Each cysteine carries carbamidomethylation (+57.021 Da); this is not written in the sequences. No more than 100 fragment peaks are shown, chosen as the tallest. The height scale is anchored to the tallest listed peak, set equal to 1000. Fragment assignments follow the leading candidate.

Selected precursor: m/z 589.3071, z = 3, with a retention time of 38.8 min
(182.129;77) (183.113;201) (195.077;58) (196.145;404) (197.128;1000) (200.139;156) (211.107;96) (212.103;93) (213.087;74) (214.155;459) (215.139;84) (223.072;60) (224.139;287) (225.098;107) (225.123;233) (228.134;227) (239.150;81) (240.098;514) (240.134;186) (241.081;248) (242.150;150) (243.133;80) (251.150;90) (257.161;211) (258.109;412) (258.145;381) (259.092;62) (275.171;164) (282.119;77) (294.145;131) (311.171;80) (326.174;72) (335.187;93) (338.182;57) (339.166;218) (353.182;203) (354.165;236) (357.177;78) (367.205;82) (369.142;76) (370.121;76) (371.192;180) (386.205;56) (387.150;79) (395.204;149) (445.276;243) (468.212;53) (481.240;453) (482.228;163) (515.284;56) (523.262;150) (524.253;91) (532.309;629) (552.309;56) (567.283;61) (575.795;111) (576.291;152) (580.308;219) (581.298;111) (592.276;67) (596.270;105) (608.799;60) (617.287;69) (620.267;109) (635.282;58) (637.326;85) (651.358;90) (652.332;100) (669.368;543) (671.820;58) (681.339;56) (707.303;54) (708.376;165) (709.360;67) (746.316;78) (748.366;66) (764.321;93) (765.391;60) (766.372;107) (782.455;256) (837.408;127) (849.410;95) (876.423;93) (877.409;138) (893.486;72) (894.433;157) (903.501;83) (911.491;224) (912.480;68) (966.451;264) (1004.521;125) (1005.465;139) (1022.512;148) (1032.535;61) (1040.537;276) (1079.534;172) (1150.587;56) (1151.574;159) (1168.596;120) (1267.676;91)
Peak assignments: y2 at 275.171, y4 at 445.276, y5 at 532.309, y6 at 669.368, y6 2+ at 335.187, y7 at 782.455, y8 at 911.491, y9 at 1040.537, y10 at 1168.596, b2 at 242.150, b3 at 371.192, y2-H2O at 257.161, y2-NH3 at 258.145, y5-NH3 at 515.284, y6-H2O at 651.358, y8-H2O at 893.486, y10-H2O at 1150.587, y10-NH3 at 1151.574, y10-H2O 2+ at 575.795, y10-NH3 2+ at 576.291, b2-H2O at 224.139, b2-NH3 at 225.123, b3-H2O at 353.182, b3-NH3 at 354.165, b4-H2O at 481.240, b4-NH3 at 482.228, b5-H2O at 580.308, b5-NH3 at 581.298, b7-H2O at 837.408, b8-H2O at 966.451, b9-H2O at 1079.534, b10-H2O 2+ at 608.799, a2 at 214.155, internal-QV-CO at 200.139, internal-LE-CO at 215.139, internal-HS at 225.098, internal-QV at 228.134, internal-EQ-H2O at 240.098, internal-EE-H2O at 241.081, internal-LE at 243.133, internal-LH at 251.150, internal-EQ at 258.109, internal-EE at 259.092, internal-HSG at 282.119, internal-LHS at 338.182, internal-EQV-H2O at 339.166, internal-EQV at 357.177, internal-QEE-H2O at 369.142, internal-SGLQ at 386.205, internal-QEE at 387.150, internal-LHSG at 395.204
Ranked matches:
- QLEQVQEELHSGLQK (99%)
Modifications: none
Theoretical neutral mass: 1764.9006 Da
Error: -0.7 ppm
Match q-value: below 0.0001
Protein match: Dynein heavy chain (LMXM_28_0610, E9AZM2)
Species: Leishmania mexicana
Precursor neutral mass: 1764.899 Da
Stretches of unproven order: Q1-L2, Q4-V5, G12-L13, Q14-K15

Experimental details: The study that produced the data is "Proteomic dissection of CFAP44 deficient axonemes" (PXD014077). Sample species: Leishmania mexicana MHOM/GT/2001/U1103. Conditions of this sample: strain: MHOM/GT/2001/U1103 Cas9 T7; material: flagellar skeletons (axonemes) of promastigotes; genotype: parental (Cas9 T7); extract: detergent- and salt-insoluble flagellar skeleton fraction. Digestion was done with trypsin. Fragment spectra were generated by HCD and measured on Q Exactive.